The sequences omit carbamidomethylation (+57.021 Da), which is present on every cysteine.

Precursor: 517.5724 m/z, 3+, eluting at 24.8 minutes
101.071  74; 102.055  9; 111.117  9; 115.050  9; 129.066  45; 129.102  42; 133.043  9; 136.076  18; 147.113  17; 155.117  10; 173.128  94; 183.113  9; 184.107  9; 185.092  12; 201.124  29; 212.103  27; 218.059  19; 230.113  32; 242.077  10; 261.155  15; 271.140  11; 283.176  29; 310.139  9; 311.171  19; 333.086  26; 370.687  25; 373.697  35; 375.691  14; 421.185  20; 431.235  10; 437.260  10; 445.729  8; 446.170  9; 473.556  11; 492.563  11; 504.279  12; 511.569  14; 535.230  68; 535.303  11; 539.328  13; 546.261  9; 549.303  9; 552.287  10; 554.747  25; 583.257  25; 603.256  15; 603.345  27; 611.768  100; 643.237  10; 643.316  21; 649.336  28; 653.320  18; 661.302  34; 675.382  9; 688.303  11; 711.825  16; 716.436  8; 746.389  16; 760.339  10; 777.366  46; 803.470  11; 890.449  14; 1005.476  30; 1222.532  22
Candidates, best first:
#1 GATVGCDLKNCNKN | 0.98
Mods: only the fixed ones; Chemical formula: C60H103N21O23S2; Mass error: -1.5 ppm; Backbone bonds with an ion: 9 of 13; Source protein: PHD finger protein 11 (PHF11, Q9UIL8); Protein positions: 117-130; Measured neutral mass: 1549.695 Da; Stretches of unproven order: G1-A2, K9-N10, C11-N12, K13-N14
Peak labels:
261.155  y2
535.230  y4
777.366  y6
890.449  y7
445.729  y7++
1005.476  y8
583.257  y9++
1222.532  y10
611.768  y10++
661.302  y11++
711.825  y12++
129.066  b2
230.113  b3
115.050  y1-H2O
760.339  y6-NH3
603.256  y10-NH3++
212.103  b3-H2O
311.171  b4-H2O
101.071  a2
511.569  precursor-H2O+++
173.128  int(TV-CO)
183.113  int(TV-H2O)
201.124  int(TV)
218.059  int(GC)
333.086  int(GCD)
446.170  int(GCDL)
133.043  imm C(cam)

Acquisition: The material is from Homo sapiens. Recorded for this sample: strain: Jurkat; extract: K-GG peptide immunoprecipitation; method: SILAC triple labelling (light/medium/heavy), basic reversed-phase fractionation; fraction: basic reversed-phase fraction 6. Ions fragmented via HCD.